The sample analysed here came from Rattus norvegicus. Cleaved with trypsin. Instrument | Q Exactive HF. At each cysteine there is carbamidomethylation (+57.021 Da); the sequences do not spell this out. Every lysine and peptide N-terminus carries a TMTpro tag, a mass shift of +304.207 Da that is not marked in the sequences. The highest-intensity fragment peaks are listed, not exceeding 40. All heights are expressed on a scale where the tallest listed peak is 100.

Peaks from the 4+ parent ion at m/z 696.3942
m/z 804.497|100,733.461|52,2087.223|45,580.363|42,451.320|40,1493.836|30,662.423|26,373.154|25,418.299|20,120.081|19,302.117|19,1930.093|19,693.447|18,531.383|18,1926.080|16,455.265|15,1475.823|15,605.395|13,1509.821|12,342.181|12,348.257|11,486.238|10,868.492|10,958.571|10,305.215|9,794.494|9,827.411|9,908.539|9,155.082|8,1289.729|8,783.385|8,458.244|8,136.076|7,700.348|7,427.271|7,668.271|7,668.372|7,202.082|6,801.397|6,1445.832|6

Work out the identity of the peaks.
120.081 [imm(F)]; 155.082 [internal PG]; 302.117 [internal PGM[Oxidation]]; 305.215 [whole tag]; 342.181 [internal PPF]; 373.154 [internal APGM[Oxidation]]; 418.299 [b1]; 451.320 [y1]; 455.265 [internal IPPF]; 486.238 [internal PGM[Oxidation]AI]; 531.383 [b2]; 580.363 [y2]; 662.423 [b3]; 693.447 [y3]; 700.348 [internal PPFIMN]; 733.461 [b4]; 794.494 [y4]; 804.497 [b5]; 908.539 [y5]; 958.571 [b7]; 1289.729 [b10]; 1475.823 [y10-H2O]; 1493.836 [y10]

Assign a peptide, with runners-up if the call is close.
ILMAAPGM[Oxidation]AIPPFIMNTLEK (0.95)

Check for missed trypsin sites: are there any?
There are none.